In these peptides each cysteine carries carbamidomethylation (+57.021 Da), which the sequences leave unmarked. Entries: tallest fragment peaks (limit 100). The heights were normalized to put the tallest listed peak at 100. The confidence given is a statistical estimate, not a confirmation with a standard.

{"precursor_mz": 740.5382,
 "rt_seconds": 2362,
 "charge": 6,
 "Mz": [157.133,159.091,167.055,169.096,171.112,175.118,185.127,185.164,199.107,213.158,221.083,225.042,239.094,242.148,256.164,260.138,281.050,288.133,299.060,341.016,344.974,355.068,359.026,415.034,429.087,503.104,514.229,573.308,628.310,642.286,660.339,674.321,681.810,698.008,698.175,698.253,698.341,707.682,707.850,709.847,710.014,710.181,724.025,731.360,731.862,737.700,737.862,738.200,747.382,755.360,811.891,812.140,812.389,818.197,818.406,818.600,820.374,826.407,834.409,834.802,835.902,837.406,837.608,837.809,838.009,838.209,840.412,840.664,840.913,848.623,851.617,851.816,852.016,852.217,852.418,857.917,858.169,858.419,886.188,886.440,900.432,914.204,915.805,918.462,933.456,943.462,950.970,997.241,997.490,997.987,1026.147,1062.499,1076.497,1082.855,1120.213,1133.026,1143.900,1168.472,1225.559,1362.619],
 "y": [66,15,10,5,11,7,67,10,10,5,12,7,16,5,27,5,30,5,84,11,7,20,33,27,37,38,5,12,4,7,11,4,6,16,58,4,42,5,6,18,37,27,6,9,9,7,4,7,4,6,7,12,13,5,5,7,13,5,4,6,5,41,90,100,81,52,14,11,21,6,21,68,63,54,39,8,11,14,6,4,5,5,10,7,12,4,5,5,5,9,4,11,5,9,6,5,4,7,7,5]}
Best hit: ALAPTWEQLALGLEHSETVKIGKVDCTQHYELCSGNQVR
Match confidence: highly likely
Monoisotopic mass: 4437.1846 Da; Matched intensity: 26%; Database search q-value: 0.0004; Precursor neutral mass: 4437.186 Da
Peak labels:
  157.133 a2+
  159.091 immonium W
  175.118 y1+
  185.127 b2+
  256.164 b3+
  573.308 y5+
  660.339 y6+
  681.810 y11++
  698.008 y36^6
  698.175 y36^6 isotope
  698.341 y36^6 2nd isotope
  709.847 y37^6
  710.014 y37^6 isotope
  710.181 y37^6 2nd isotope
  737.700 parent-NH3^6
  737.862 parent-NH3^6 isotope
  755.360 y19+++
  820.374 y7+
  933.456 y8+
  1062.499 y9+
  1225.559 y10+
  1362.619 y11+

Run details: Protease used: trypsin. MS2 fragmentation method: HCD.